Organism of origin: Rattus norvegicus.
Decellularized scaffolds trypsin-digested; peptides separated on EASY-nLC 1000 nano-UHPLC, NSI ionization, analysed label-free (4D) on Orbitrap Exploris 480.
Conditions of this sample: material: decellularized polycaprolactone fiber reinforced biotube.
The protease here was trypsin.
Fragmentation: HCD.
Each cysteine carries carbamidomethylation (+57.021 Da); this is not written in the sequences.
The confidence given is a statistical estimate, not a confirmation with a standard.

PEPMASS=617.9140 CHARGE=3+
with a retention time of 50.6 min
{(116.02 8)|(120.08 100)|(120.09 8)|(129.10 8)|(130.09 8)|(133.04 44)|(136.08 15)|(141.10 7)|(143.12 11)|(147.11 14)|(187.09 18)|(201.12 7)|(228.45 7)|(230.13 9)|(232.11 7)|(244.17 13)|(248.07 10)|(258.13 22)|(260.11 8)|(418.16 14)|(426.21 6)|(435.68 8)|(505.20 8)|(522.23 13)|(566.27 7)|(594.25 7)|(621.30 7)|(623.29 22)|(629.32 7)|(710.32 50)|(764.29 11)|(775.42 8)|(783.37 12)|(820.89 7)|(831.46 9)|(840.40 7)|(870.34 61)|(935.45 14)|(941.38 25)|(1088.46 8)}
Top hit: AWCVSCFACSTCNTK (very high, 99%)
Neutral mass: 1850.720 Da
What each peak is: 120.08: immonium F; 129.10: y_1-18; 130.09: y_1-17; 133.04: immonium C(cam); 147.11: y_1; 230.13: a_2; 232.11: int. CV-28; 248.07: int. SC; 258.13: b_2; 260.11: int. CV; 418.16: b_3; 435.68: y_7^2+; 505.20: y_4-17; 522.23: y_4; 623.29: y_5; 710.32: y_6; 764.29: b_6; 870.34: y_7; 941.38: y_8; 1088.46: y_9